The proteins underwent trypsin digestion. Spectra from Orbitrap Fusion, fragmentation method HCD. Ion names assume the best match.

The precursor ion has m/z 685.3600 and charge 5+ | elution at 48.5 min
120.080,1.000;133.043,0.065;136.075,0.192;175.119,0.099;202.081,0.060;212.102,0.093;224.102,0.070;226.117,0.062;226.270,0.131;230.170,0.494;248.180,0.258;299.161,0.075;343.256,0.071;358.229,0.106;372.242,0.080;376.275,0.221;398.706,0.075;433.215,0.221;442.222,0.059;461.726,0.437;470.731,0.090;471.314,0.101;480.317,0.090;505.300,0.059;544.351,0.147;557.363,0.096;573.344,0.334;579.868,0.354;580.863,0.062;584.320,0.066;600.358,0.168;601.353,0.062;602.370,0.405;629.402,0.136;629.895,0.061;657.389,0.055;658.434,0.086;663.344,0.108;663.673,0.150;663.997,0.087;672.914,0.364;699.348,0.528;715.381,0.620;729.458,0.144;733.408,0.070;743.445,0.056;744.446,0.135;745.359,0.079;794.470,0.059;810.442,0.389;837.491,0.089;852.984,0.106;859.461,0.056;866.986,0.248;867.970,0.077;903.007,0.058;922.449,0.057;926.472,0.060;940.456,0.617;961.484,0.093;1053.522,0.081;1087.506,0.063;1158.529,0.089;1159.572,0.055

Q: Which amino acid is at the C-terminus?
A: K = lysine.

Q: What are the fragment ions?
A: 376.28: y1 | 602.37: y3 | 480.32: y4(2+) | 544.35: y5(2+) | 579.87: y6(2+) | 629.40: y7(2+) | 672.91: y8(2+) | 729.46: y9(2+) | 837.49: y11(2+) | 903.01: y12(2+) | 358.23: b1 | 471.31: b2 | 600.36: b3 | 715.38: b4 | 926.47: b6 | 1053.52: b8-17 | 557.36: int. AQK[TMT6plex] | 120.08: imm F | 230.17: tag ion

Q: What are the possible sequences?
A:
1) [TMT6plex]-QLEDPNGSFSNAEMSELSVAQK[TMT6plex]PEK[TMT6plex] (firm)

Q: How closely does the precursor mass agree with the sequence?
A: The m/z calculates to 685.3602, so the error is -0.2 ppm.

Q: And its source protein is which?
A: Zinc finger CCCH domain-containing protein 14 (ZC3H14, Q6PJT7), residues 572 to 596.